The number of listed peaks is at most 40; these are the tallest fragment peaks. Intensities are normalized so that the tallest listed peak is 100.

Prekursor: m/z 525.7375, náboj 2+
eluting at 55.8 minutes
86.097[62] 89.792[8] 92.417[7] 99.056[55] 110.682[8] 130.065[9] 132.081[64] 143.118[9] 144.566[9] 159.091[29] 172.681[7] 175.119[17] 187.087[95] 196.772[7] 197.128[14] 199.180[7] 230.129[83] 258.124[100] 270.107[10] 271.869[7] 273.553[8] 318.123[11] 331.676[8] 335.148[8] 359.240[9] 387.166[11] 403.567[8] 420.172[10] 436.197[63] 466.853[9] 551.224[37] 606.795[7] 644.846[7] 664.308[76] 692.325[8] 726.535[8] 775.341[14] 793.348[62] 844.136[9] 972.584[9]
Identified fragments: 86.097 immonium L/I, 159.091 immonium W, 175.119 y1, 230.129 a2, 258.124 b2, 318.123 y2-NH3, 335.148 y2, 387.166 b3, 436.197 y3, 551.224 y4, 664.308 y5, 775.341 y6-H2O, 793.348 y6
Likeliest peptide: AWELDTC(+57.02)R (very strong, 99%)
PTMs: carbamidomethylation on C7
Calculated monoisotopic mass: 1049.4600 Da
Precursor mass error: +0.4 ppm
Explained intensity: 58%
Backbone bonds with an ion: 6 of 7
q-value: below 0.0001
From protein: Coatomer subunit alpha (copa, A0A8C4DT67)
Taxon: Dicentrarchus labrax
Measured neutral mass: 1049.460 Da
Residues whose order the peaks leave open: A1-W2

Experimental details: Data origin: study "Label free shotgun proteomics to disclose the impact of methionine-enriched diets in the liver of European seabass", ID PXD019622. The origin of the sample is Dicentrarchus labrax. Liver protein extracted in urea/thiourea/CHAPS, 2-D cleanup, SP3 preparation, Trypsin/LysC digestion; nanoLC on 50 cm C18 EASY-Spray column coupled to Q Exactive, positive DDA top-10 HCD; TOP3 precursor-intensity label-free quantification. Recorded for this sample: material: liver; time: 85 days of feeding. Protease: trypsin. The instrument used was Q Exactive.